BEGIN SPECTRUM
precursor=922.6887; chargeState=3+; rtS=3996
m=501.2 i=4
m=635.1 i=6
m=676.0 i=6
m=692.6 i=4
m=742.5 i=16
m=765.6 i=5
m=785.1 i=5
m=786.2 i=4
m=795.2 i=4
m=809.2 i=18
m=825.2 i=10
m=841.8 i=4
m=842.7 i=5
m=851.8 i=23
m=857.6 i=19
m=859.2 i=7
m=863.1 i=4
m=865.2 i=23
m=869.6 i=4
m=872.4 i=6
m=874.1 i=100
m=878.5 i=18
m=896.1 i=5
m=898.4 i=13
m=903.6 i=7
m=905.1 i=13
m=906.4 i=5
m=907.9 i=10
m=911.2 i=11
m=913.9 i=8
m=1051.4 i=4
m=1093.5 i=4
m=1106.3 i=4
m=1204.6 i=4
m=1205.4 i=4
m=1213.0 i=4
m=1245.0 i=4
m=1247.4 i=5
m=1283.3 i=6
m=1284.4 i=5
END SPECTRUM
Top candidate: (+229.16)-NMPNVSDS(+79.97)ETYNSDFDDSS(+79.97)PR
Est. probability: 0.25
Alternative assignments: (+229.16)-NMPNVS(+79.97)DSETYNSDFDDSS(+79.97)PR 0.15; (+229.16)-NMPNVSDS(+79.97)ETYNSDFDDS(+79.97)SPR 0.10; (+229.16)-NMPNVSDSET(+79.97)YNSDFDDSS(+79.97)PR 0.05
Precursor neutral mass: 2765.044 Da
Matched peaks for the first candidate:
  742.5 y12++
  872.4 b6
  1283.3 b9
  1247.4 b20-H3PO4++

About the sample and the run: The sample was taken from Mus musculus. Protease for the digest: trypsin. Peptide fragmentation: CID. Expect fragment mass errors of up to 0.5 m/z.